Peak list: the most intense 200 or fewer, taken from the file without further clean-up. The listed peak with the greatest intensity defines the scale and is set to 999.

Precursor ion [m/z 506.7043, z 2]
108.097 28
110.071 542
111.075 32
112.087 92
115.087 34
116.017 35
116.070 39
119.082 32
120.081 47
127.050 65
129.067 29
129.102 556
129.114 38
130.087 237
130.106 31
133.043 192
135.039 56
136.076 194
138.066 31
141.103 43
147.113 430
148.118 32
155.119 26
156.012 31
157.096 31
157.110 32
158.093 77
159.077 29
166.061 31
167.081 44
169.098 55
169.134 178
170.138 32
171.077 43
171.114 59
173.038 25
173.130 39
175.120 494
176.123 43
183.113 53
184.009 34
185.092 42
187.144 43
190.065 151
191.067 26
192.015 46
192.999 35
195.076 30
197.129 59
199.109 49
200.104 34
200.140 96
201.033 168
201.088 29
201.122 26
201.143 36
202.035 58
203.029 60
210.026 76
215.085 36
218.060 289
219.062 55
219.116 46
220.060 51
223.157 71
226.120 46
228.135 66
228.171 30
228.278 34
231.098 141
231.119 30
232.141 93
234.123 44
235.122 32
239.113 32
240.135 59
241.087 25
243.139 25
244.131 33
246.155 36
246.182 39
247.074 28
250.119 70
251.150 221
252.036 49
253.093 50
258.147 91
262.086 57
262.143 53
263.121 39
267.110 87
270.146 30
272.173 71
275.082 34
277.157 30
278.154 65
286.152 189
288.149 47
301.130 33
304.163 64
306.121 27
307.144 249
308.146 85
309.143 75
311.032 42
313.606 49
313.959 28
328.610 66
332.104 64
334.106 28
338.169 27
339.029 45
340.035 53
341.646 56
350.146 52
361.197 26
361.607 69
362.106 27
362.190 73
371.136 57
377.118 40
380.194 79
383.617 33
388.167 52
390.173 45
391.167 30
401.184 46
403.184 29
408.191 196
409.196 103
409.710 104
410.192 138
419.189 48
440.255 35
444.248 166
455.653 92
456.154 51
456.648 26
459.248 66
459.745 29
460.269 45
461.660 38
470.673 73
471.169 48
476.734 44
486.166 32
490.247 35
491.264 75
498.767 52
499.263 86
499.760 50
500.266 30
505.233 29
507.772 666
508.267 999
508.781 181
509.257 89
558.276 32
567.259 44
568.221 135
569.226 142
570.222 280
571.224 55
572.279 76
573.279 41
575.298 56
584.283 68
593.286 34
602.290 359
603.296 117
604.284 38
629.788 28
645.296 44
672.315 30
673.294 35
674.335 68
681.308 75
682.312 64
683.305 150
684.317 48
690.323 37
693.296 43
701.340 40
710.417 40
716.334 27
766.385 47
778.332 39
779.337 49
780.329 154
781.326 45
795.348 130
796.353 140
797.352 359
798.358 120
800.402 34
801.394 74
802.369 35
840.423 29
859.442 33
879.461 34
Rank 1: GC[+57.0215]NLC[+57.0215]TC[+57.0215]K
Confidence: 0.99
Next best: nothing close
Modified residues: carbamidomethylation on C2, carbamidomethylation on C5 and carbamidomethylation on C7; Formula: C37H65N13O14S3; Precursor error: +0.4 ppm; Species: Bombyx mori
Explained peaks: 129.102 -> y1-H2O+, 130.087 -> y1-NH3+, 130.106 -> y1-H2O+ 13C, 133.043 -> C(cam) immonium, 147.113 -> y1+, 148.118 -> y1+ 13C, 190.065 -> a2+, 191.067 -> a2+ 13C, 218.060 -> b2+, 219.062 -> b2+ 13C, 307.144 -> y2+, 308.146 -> y2+ 13C, 332.104 -> b3+, 391.167 -> y3-NH3+, 408.191 -> y3+, 409.196 -> y3+ 13C, 568.221 -> y4+, 681.308 -> y5+, 682.312 -> y5+ 13C, 778.332 -> y6-NH3+, 795.348 -> y6+

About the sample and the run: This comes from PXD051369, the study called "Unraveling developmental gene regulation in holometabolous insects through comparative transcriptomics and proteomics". Derived from Bombyx mori. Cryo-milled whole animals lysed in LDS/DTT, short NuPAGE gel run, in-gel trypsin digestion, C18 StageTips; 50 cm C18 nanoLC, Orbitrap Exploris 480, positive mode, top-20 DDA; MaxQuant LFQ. Sample details: material: whole animal; time: pupa, day 3 post-pupation; stage: pupa. The proteins were cleaved with trypsin. MS2 spectra: HCD, acquired on Orbitrap Exploris 480.